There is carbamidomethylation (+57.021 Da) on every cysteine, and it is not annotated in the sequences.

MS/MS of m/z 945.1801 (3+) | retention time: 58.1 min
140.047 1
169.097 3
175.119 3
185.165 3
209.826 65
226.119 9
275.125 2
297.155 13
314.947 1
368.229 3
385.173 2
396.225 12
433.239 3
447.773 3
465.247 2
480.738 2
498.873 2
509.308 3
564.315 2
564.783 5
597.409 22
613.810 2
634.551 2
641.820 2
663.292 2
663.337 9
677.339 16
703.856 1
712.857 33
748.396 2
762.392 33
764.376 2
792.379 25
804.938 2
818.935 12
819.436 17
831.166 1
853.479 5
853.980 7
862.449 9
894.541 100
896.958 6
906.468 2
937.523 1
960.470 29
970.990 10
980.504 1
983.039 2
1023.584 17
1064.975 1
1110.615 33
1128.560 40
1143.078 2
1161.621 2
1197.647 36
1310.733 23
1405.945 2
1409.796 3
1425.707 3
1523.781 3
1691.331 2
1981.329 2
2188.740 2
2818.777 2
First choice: HHQFLEPAPAPGAAVLSSEPAEPLLVR
Posterior probability: 0.99
Also possible: -
Modifications: none; Elemental formula: C129H201N35O37; Monoisotopic mass: 2832.4923 Da; Intensity explained: 81%; Bonds covered: 15 of 26; Protein: Centromere protein T (CENPT, Q96BT3); Measured neutral mass: 2832.518 Da
Peak identities:
140.047 1 none
169.097 3 int. PA
175.119 3 y1
185.165 3 none
209.826 65 none
226.119 9 int. APG
275.125 2 b2
297.155 13 int. APGA
314.947 1 none
368.229 3 none
385.173 2 b3-H2O
396.225 12 int. PGAAV
433.239 3 none
447.773 3 y8++
465.247 2 int. PAPGAA
480.738 2 b8++
498.873 2 none
509.308 3 int. PGAAVL
564.315 2 none
564.783 5 b10++
597.409 22 y5
613.810 2 none
634.551 2 none
641.820 2 b12++
663.292 2 none
663.337 9 b5
677.339 16 b13++
703.856 1 b14-H2O++
712.857 33 b14++
748.396 2 none
762.392 33 b15++
764.376 2 none
792.379 25 b6
804.938 2 none
818.935 12 b16++
819.436 17 b16++ M+1
831.166 1 none
853.479 5 y17++
853.980 7 y17++ M+1
862.449 9 b17++
894.541 100 y8
896.958 6 b18-H2O++
906.468 2 none
937.523 1 y19++
960.470 29 b8
970.990 10 none
980.504 1 none
983.039 2 none
1023.584 17 y9
1064.975 1 none
1110.615 33 y10
1128.560 40 b10
1143.078 2 none
1161.621 2 none
1197.647 36 y11
1310.733 23 y12
1405.945 2 none
1409.796 3 y13
1425.707 3 none
1523.781 3 b15
1691.331 2 none
1981.329 2 none
2188.740 2 none
2818.777 2 none

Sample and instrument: Species of origin: Homo sapiens. Conditions of this sample: strain: U2OS; material: cells; extract: SUMO-modified peptides enriched; method: Q Exactive HF, fractionated; fraction: fraction 4. Digestion was done with trypsin. Ions fragmented via HCD.